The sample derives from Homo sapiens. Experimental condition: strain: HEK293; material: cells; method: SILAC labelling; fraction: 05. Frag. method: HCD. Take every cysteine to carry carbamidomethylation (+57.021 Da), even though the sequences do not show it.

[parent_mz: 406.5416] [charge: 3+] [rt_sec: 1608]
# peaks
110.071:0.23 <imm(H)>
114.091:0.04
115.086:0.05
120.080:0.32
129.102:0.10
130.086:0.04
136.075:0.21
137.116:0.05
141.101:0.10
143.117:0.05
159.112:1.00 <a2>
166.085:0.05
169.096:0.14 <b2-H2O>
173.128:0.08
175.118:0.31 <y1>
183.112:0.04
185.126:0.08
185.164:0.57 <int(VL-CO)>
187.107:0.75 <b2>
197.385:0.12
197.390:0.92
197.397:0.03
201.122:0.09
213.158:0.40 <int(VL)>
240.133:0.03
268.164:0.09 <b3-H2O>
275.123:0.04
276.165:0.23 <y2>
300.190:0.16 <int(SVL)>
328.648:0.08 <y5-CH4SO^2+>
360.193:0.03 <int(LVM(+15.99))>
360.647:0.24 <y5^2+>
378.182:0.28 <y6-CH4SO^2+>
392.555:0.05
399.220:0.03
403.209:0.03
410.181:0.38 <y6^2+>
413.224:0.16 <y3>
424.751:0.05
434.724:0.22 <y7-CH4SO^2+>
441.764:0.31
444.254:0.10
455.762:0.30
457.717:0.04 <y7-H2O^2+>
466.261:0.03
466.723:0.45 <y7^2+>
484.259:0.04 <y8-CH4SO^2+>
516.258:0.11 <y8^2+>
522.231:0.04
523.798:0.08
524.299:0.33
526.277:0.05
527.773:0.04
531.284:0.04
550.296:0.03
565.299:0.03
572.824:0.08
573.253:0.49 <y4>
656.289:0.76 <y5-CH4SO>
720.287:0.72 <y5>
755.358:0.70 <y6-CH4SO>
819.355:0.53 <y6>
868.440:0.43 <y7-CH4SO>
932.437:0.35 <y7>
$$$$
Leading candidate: VSVLVM(+15.99)CHTR (confidence 0.99)
Mass error: -2.2 ppm
Share of listed intensity explained: 71%
From protein: Spliceosome RNA helicase DDX39B (DDX39B, Q13838)
Protein's organism: Homo sapiens
Precursor neutral mass: 1216.603 Da
Residues whose order the peaks leave open: V1-S2